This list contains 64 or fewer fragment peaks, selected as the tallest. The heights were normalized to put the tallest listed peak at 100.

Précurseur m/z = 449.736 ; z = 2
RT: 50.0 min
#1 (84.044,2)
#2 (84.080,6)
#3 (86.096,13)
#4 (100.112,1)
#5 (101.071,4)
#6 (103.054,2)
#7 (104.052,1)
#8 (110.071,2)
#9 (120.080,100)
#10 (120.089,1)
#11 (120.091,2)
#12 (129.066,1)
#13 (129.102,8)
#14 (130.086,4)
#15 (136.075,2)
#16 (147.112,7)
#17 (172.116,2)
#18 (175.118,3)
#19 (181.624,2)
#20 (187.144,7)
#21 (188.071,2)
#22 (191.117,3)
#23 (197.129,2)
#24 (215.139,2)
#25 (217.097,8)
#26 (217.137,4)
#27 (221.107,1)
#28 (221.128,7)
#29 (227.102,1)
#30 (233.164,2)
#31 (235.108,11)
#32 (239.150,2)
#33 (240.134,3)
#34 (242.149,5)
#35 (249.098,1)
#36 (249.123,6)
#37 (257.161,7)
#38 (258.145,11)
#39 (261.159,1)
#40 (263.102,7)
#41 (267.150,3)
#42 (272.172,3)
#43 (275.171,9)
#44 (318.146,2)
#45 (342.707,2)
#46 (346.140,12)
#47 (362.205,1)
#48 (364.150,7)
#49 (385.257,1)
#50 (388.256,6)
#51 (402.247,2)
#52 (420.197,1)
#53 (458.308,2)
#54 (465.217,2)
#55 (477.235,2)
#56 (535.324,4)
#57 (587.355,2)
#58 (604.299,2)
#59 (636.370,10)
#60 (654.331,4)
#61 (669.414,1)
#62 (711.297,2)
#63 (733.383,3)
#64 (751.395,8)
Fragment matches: Q-NH3 immonium (84.044) | K-NH3 immonium (84.080) | L/I immonium (86.096) | Q immonium (101.071) | F immonium (120.080) | y1-H2O (129.102) | y1-NH3 (130.086) | y1 (147.112) | int(TF-CO) (221.128) | int(FI-CO) (233.164) | a2 (235.108) | int(IQ) (242.149) | int(TF) (249.123) | y2-H2O (257.161) | y2-NH3 (258.145) | int(FI) (261.159) | b2 (263.102) | y2 (275.171) | b3-H2O (346.140) | int(TFI) (362.205) | b3 (364.150) | y3 (388.256) | int(DTFI) (477.235) | y4 (535.324) | y5 (636.370) | y6-H2O (733.383) | y6 (751.395)
First choice: FDTFIQK [95%]
Modifications: none; Chemical formula: C43H63N9O12; Bonds covered: 6 of 6; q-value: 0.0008

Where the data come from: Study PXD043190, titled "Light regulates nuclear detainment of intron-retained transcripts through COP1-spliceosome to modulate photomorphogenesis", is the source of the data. The sample under study is from Arabidopsis thaliana. The sample: genotype: DCS2 overexpression (YFP tag); treatment: immunoprecipitation bait DCS2 (YFP tag). For digestion, trypsin was used. The instrument in this experiment was Orbitrap Fusion; ions were fragmented by HCD.